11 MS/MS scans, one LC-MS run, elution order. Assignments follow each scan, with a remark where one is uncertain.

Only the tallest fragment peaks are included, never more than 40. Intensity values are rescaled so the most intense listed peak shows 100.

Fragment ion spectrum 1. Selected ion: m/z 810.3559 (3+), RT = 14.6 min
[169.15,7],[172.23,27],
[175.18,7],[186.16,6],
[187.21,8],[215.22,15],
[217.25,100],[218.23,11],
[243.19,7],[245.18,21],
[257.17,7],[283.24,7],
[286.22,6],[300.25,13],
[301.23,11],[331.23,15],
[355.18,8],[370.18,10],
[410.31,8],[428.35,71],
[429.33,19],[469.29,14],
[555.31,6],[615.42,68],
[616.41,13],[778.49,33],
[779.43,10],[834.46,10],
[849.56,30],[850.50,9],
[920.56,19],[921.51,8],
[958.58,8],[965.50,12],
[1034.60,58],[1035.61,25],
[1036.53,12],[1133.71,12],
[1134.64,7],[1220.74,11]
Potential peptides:
- MLEGGDDVMEHQQGSGGSNAPPSK with an M+1 precursor, 0.60
Ions assigned:
217.25 a2
428.35 y4
245.18 b2
429.33 y4+i
331.23 y3
965.50 b19^2
958.58 y11
410.31 y4-H2O

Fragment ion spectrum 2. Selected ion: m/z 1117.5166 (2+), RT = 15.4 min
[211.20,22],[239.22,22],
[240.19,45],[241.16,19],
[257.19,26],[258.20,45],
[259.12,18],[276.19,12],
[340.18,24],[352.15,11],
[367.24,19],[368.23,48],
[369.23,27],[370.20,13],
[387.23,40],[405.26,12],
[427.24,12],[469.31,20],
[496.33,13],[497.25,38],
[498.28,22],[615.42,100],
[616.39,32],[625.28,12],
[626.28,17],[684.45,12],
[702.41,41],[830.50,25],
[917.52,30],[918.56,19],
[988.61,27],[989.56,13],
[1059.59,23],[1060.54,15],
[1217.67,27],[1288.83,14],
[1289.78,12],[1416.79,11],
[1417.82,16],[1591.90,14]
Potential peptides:
- QQQEESSGAASAAASGASPLEEK with an M+1 precursor, 0.99
Ions assigned:
615.42 y5
368.23 b3-NH3
240.19 b2-NH3
258.20 y2-H2O
702.41 y6
387.23 y3-H2O
497.25 b4-NH3
616.39 y5+i
917.52 y9
988.61 y10
1217.67 y13
257.19 b2
830.50 y8
1059.59 y11
239.22 b2-H2O
367.24 b3-H2O
918.56 y9+i
626.28 b5-NH3
1060.54 y11+i
1288.83 y14
989.56 y10+i
496.33 b4-H2O
684.45 y6-H2O
1289.78 y14+i
276.19 y2
625.28 b5-H2O
405.26 y3
1416.79 y16

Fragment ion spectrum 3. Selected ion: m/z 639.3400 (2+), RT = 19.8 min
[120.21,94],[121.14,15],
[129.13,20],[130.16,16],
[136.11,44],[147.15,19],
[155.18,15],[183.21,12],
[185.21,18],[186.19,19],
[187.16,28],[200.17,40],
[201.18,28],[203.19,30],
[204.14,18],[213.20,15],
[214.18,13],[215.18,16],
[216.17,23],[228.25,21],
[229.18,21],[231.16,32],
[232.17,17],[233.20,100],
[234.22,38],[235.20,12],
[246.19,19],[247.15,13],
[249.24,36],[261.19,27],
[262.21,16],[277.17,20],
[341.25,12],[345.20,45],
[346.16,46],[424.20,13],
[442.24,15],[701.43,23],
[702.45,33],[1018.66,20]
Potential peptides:
- FITNTPENTLK, 0.55
Ions assigned:
233.20 a2
261.19 b2
701.43 y6
129.13 y1-H2O
1018.66 b9
147.15 y1

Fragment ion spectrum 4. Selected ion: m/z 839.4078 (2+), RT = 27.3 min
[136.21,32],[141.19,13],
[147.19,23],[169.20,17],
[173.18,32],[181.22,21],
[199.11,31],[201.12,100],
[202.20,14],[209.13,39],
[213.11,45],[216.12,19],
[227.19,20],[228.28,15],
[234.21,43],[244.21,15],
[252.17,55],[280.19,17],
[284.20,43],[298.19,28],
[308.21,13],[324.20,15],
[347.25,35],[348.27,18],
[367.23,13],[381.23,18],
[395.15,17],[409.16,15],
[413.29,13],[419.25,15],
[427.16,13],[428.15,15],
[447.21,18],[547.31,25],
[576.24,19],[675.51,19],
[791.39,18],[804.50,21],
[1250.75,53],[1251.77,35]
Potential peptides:
- EPAEPDAYEQSILSK with an M+1 precursor, 0.99
Ions assigned:
1250.75 y11
234.21 y2
209.13 b2-H2O
347.25 y3
1251.77 y11+i
136.21 imm(Y)
199.11 a2
298.19 b3
547.31 y5
147.19 y1
804.50 y7
227.19 b2
675.51 y6
216.12 y2-H2O
280.19 b3-H2O
409.16 b4-H2O
427.16 b4

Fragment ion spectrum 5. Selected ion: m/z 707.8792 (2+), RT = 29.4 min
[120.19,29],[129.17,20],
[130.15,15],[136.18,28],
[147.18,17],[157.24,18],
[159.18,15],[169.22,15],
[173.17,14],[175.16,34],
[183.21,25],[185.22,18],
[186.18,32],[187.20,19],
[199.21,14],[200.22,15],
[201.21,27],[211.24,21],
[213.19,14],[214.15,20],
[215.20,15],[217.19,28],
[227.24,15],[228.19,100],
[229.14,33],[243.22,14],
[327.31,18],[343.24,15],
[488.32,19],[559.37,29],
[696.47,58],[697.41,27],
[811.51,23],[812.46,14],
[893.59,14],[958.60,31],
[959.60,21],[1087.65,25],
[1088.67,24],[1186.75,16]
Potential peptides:
- INVEFDHATLVR with an M+1 precursor, 0.99
Ions assigned:
228.19 b2
696.47 y6
175.16 y1
958.60 y8
559.37 y5
120.19 imm(F)
697.41 y6+i
1087.65 y9
811.51 y7
959.60 y8+i
211.24 b2-NH3
488.32 y4
327.31 b3
157.24 y1-H2O
1186.75 y10
200.22 a2
812.46 y7+i

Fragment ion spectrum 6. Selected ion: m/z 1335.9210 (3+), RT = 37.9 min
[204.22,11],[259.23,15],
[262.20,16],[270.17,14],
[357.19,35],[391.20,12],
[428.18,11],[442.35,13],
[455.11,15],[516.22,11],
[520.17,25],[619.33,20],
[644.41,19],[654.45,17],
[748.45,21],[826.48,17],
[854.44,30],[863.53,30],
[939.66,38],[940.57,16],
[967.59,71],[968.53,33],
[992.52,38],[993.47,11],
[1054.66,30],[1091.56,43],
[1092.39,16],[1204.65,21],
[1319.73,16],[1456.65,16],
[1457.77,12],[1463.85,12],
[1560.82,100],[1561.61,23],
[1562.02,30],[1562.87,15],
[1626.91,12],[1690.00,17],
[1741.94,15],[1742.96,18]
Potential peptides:
- RTEEAGPLISGDDDAVDTGEGTEEPGSDIVEDEVEESR with an M+1 precursor, 0.99
Ions assigned:
1560.82 y14
967.59 b9
1091.56 y9
939.66 a9
992.52 y8
968.53 b9+i
854.44 b8
863.53 y7
1054.66 b10
1204.65 y10
748.45 y6
619.33 y5
644.41 b6
1690.00 y15
826.48 a8
1319.73 y11
1092.39 y9+i
262.20 y2
1456.65 b14
1741.94 b17
1463.85 y13
1626.91 b16
391.20 y3
516.22 b4
993.47 y8+i
428.18 b8^2

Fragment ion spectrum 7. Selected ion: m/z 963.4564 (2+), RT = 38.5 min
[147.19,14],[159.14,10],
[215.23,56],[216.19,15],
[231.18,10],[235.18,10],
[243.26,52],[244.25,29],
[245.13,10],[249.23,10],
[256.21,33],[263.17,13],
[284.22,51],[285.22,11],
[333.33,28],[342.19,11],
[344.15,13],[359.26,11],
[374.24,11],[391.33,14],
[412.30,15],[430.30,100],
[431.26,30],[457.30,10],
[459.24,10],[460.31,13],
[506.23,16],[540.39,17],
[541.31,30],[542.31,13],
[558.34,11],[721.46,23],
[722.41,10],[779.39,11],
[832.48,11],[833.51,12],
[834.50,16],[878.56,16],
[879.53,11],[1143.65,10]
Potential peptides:
- LEFDQDSQQIYQPWK with an M+1 precursor, 0.98
Ions assigned:
430.30 y3
215.23 a2
243.26 b2
541.31 y4-NH3
431.26 y3+i
333.33 y2
721.46 y5
540.39 y4-H2O
834.50 y6
412.30 y3-H2O
147.19 y1
542.31 y4-NH3+i
558.34 y4
159.14 imm(W)
722.41 y5+i

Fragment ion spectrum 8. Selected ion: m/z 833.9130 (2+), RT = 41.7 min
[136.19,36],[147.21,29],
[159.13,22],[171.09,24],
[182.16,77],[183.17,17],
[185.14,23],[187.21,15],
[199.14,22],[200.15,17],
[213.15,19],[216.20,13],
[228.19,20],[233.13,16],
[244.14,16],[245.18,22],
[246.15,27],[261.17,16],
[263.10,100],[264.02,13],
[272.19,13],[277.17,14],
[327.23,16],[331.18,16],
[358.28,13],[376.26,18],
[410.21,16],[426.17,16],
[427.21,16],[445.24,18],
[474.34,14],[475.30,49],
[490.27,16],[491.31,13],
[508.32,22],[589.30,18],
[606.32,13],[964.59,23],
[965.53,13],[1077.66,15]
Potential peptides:
- DM[+15.9949]LNVISGMSQDIVK with an M+1 precursor, 0.99
Ions assigned:
263.10 b2
147.21 y1
246.15 y2
964.59 y9
245.18 b2-H2O
228.19 y2-H2O
589.30 b5
376.26 b3
490.27 b4
1077.66 y10
474.34 y4
965.53 y9+i
358.28 b3-H2O

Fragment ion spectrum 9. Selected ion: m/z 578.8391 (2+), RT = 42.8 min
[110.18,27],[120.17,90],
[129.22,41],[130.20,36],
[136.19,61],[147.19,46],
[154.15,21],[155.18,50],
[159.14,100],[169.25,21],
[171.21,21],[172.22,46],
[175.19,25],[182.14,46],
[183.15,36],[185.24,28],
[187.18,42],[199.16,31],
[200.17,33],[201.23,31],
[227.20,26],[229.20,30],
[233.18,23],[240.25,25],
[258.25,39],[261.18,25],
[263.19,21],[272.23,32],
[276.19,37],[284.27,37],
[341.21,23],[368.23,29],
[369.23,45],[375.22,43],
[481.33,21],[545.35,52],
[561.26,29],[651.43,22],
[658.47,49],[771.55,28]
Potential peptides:
- QAWIIGIVEK, 0.99
Ions assigned:
159.14 imm(W)
545.35 y5
658.47 y6
172.22 a2
182.14 b2-H2O
147.19 y1
369.23 b3-NH3
375.22 y3
129.22 y1-H2O
276.19 y2
200.17 b2
368.23 b3-H2O
771.55 y7
651.43 b6-H2O
481.33 b4-H2O

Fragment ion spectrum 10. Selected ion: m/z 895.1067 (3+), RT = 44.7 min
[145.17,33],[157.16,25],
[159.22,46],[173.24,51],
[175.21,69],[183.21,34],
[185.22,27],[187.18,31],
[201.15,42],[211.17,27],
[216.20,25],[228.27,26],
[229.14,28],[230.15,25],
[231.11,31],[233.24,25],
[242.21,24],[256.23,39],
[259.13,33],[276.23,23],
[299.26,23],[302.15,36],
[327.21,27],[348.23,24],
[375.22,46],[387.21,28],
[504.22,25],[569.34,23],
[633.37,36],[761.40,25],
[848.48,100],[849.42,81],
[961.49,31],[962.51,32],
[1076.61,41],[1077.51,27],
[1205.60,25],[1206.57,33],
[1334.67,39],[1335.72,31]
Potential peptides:
- QFGVKPILDYSVEEDISQEEAER with an M+2 precursor, 0.99
Ions assigned:
848.48 y7
175.21 y1
375.22 y3
1076.61 y9
1334.67 y11
633.37 y5
961.49 y8
1335.72 y11+i
1077.51 y9+i
504.22 y4
157.16 y1-H2O
761.40 y6
1205.60 y10
276.23 b2

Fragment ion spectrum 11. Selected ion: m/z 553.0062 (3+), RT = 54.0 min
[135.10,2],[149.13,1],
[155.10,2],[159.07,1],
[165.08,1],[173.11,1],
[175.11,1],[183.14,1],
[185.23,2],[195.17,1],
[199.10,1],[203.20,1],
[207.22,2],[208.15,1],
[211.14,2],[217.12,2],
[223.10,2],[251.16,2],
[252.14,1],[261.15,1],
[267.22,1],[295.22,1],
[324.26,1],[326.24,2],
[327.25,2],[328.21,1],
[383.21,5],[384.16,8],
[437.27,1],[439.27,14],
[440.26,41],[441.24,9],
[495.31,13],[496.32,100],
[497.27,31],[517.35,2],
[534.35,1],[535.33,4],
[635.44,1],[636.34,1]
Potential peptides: unidentified

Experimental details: Species: Apis mellifera. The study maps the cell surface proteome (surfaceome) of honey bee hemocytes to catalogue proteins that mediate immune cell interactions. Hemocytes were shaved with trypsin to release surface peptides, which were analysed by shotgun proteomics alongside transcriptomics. The sample: material: hemocytes; extract: cell-surface tryptic shaving peptides. Proteins were cut into peptides with trypsin. Instrument used: Orbitrap Exploris 240. Fragmentation used: HCD. Fragments were measured at unit resolution, so match them within 0.5 m/z.